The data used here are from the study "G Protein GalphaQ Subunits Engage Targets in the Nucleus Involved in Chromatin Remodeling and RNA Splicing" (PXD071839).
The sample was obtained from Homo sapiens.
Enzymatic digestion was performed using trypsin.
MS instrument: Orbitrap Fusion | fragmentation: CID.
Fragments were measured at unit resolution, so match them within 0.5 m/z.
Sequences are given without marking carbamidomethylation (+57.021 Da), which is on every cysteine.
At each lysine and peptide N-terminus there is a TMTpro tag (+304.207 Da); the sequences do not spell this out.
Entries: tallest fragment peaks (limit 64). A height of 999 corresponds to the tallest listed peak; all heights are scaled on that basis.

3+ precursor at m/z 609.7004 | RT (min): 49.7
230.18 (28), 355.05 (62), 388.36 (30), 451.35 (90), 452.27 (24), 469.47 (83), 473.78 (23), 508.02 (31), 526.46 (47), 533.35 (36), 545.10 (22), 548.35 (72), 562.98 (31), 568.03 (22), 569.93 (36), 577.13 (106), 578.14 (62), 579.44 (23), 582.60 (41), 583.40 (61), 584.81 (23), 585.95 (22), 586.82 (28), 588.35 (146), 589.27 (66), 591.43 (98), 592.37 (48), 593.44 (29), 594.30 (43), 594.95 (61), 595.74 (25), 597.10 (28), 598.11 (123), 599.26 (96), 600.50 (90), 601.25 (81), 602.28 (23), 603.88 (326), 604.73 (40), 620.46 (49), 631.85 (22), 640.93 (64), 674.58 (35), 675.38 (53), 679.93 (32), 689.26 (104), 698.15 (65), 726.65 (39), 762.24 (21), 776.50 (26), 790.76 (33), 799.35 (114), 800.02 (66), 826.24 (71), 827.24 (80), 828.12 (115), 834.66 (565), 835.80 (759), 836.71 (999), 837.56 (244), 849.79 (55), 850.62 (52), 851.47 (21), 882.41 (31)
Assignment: AKENTSHK
ID confidence: 90%
Mods: only the fixed ones | Elemental formula: C61[13C]21H138N16[15N]6O23 | Calculated mass: 1826.0832 Da | Precursor mass error: -2.1 ppm | Share of listed intensity explained: 17% | Backbone bonds with an ion: 5 of 7 | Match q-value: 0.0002 | Precursor neutral mass: 1826.079 Da
Peak identities:
451.35 → y1+
452.27 → y1+ M+1
469.47 → b3++
577.13 → b5++
588.35 → y2+
589.27 → y2+ M+1
603.88 → precursor-H2O+++
675.38 → y3+
689.26 → b7++
776.50 → y4+